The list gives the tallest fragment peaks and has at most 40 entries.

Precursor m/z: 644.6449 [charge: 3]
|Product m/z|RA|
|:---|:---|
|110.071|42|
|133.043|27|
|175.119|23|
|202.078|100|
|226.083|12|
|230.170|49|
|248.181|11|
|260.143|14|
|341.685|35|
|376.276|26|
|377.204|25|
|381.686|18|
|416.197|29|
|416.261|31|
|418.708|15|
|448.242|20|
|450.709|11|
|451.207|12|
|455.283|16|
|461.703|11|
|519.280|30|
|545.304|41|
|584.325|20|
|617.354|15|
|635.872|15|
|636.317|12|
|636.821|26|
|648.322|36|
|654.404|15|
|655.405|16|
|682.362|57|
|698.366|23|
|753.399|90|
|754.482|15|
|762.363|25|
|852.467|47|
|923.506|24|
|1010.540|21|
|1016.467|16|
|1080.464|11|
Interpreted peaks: 110.071 immonium H, 133.043 immonium C(cam), 175.119 y1, 230.170 intact tag, 341.685 y6++, 377.204 b1, 416.261 y4, 448.242 b2, 455.283 b3-CH4SO, 519.280 b3, 545.304 y5, 584.325 b4-CH4SO, 648.322 b4, 682.362 y6, 698.366 b5-CH4SO, 753.399 y7, 762.363 b5, 852.467 y8, 923.506 y9, 1010.540 y10, 1016.467 b8-CH4SO, 1080.464 b8
Proposed peptide: [TMT6plex]-M[Oxidation]AAENC[Carbamidomethyl]SAVAHEAGLR (99%)
Modified residues: a TMT 6/10/11-plex tag on the N-terminus, oxidation on M1 and carbamidomethylation on C6
Precursor mass error: -3.3 ppm
Bond coverage: 13 of 15
Peptide ends: one end was not made by the enzyme

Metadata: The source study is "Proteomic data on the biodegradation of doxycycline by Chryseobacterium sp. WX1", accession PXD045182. The analysed material came from Chryseobacterium sp. P567. Sample details: strain: WX1; material: cells; time: 24 h; medium: doxycycline degradation medium. Cleavage enzyme: trypsin. Instrument used: Orbitrap Exploris 480. Fragmentation used: HCD.